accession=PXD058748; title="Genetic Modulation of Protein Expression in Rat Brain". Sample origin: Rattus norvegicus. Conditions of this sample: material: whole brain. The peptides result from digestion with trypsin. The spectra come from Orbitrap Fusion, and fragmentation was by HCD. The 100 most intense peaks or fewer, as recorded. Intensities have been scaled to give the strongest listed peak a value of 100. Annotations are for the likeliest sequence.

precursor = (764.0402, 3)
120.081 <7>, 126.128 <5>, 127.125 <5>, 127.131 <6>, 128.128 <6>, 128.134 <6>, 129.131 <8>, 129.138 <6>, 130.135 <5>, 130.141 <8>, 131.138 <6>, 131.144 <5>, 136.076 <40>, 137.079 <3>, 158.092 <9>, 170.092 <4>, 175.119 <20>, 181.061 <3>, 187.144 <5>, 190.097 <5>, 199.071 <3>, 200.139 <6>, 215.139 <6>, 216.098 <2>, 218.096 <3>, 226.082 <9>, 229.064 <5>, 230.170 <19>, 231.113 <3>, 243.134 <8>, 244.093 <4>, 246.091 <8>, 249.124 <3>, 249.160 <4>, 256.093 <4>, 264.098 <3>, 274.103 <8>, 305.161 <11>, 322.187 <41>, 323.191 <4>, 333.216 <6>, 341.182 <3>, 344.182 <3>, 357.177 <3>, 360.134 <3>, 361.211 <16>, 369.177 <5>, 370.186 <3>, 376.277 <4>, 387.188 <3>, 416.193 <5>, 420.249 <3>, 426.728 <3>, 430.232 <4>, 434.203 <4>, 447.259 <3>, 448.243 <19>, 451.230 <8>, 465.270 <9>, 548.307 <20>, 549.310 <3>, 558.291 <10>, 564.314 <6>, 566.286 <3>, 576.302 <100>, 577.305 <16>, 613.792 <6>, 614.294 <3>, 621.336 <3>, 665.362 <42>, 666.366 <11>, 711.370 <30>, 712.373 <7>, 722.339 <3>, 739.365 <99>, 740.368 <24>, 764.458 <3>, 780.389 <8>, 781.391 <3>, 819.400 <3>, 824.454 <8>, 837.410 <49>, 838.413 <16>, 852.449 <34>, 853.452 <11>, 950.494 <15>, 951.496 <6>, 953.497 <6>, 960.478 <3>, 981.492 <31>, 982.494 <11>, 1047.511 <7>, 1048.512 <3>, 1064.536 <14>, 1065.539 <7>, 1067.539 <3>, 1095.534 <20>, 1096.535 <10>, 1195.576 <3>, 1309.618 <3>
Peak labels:
175.12	y1
322.19	y2
451.23	y3
564.31	y4
665.36	y5
780.39	y6
837.41	y7
950.49	y8
1064.54	y9
1195.58	y10
1309.62	y11
361.21	b1
448.24	b2
576.30	b3
739.37	b4
852.45	b5
981.49	b6
1095.53	b7
158.09	y1-NH3
305.16	y2-NH3
434.20	y3-NH3
819.40	y7-H2O
1047.51	y9-NH3
430.23	b2-H2O
558.29	b3-H2O
722.34	b4-NH3
333.22	a1
420.25	a2
548.31	a3
711.37	a4
824.45	a5
953.50	a6
1067.54	a7
187.14	int TI-CO
215.14	int TI
216.10	int SQ
218.10	int NM-CO
226.08	int EN-H2O
243.13	int LE
244.09	int EN
246.09	int NM
256.09	int GDT-H2O
274.10	int GDT
344.18	int TIE
357.18	int LEN
360.13	int NMN
387.19	int IGDT
416.19	int MNIG
120.08	Imm-F
136.08	Imm-Y
230.17	tag ion
126.13	reporter
127.13	reporter
127.13	reporter
128.13	reporter
128.13	reporter
129.13	reporter
129.14	reporter
130.14	reporter
130.14	reporter
131.14	reporter
131.14	reporter
137.08	Imm-Y 13C
323.19	y2 13C
549.31	a3 13C
577.31	b3 13C
666.37	y5 13C
712.37	a4 13C
740.37	b4 13C
781.39	y6 13C
838.41	y7 13C
853.45	b5 13C
951.50	y8 13C
982.49	b6 13C
1048.51	y9-NH3 13C
1065.54	y9 13C
1096.54	b7 13C
Peptide matches:
1. [+229.1629]-MSQYLENMNIGDTIEFR, probability 99%
PTMs: a TMT 6/10/11-plex tag on the N-terminus | Molecular formula: C96[13C]4H157N24[15N]O32S2 | Precursor mass error: +0.7 ppm | Explained intensity: 92% | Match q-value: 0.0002 | Protein: NADH-cytochrome b5 reductase 3 (Cyb5r3, P20070) | Residues: 127-143 | Precursor neutral mass: 2289.099 Da